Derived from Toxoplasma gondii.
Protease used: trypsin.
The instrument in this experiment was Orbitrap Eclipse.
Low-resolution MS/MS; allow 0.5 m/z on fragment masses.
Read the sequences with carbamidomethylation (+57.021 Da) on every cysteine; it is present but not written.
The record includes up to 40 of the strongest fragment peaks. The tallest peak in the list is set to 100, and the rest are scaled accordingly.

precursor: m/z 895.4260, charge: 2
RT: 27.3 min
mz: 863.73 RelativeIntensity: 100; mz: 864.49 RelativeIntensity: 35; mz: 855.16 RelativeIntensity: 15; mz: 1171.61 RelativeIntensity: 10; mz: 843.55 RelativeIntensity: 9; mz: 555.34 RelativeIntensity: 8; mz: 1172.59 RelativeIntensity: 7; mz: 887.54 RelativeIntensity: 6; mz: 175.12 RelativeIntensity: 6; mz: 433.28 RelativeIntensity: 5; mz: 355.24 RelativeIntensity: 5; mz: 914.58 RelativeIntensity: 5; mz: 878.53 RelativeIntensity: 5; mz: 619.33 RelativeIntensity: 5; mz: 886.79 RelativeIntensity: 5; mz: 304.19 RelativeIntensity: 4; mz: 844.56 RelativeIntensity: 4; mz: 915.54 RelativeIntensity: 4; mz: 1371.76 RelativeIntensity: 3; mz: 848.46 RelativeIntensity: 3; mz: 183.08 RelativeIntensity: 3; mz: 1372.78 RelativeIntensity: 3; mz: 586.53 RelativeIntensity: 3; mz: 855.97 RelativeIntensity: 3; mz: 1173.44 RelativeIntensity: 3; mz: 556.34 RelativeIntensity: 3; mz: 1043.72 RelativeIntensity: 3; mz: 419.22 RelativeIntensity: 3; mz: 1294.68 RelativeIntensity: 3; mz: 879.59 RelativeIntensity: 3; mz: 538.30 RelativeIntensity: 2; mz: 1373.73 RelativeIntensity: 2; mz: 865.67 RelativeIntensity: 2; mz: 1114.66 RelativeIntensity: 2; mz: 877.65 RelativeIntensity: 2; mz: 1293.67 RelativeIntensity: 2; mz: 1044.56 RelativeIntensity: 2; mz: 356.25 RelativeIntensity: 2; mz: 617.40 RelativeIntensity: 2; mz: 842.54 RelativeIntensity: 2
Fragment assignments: 617.40: y6, 843.55: y8, 914.58: y9, 1043.72: y10, 1114.66: y11, 183.08: b2-H2O, 848.46: a9, 844.56: y8 M+1
Potential peptides:
- VTESGDSAEAPESAQLAK, 90%
Modifications: none
Formula: C73H120N20O32
Monoisotopic mass: 1788.8378 Da
Share of listed intensity explained: 11%
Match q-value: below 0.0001
Measured neutral mass: 1788.837 Da